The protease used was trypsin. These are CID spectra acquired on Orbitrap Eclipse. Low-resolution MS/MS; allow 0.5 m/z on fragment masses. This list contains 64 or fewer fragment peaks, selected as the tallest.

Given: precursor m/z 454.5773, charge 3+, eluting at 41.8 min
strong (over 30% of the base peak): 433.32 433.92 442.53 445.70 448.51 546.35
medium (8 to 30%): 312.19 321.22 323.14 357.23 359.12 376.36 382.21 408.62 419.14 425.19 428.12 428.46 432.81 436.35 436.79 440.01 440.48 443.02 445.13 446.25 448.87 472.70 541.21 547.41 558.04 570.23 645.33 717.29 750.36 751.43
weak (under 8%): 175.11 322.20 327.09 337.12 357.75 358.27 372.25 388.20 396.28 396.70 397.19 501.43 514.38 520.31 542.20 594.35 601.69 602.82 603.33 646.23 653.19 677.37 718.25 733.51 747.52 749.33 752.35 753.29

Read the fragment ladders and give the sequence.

With m/z 454.5773 and charge 3+, the precursor has a neutral mass of 1360.710 Da.

y ladder from the C-terminus, baseline water + proton = 19.018:
y1 175.11: +156.09 = R
y2 312.19: +137.08 = H
y4 570.23: +258.04 = possibly E + E
y5 717.29: +147.06 = possibly F, or M(+15.99)
The whole peptide (MH+) lies 644.43 above the last y ion, matching residues left unassigned

b ladder (N-terminus first), start = proton (1.007):
b1 376.36: +375.35 = A with the terminal +304.21
b2 433.32: +56.96 = G
b3 546.35: +113.03 = L/I
b4 645.33: +98.98 = V

That gives [+304.2071]-AGLV[147.06 Da][258.04 Da]HR; these steps do not settle the rest. Read L as L or I.

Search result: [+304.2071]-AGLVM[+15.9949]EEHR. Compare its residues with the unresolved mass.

147.06 = M[+15.9949] (calculated 147.035)
258.04 = EE (calculated 258.085)
Its calculated mass is 1360.709 Da, and the precursor gives 1360.710.

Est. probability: 99%
Assignments: y1 = 175.11, y2 = 312.19, b4^2 = 323.14, y5^2 = 359.12, b1 = 376.36, b5^2 = 396.70, y6^2 = 408.62, b2 = 433.32, p-H2O^3 = 448.51, b3 = 546.35, b3 iso1 = 547.41, y4 = 570.23, b8^2 = 594.35, b4 = 645.33, b4 iso1 = 646.23, y5 = 717.29, y5 iso1 = 718.25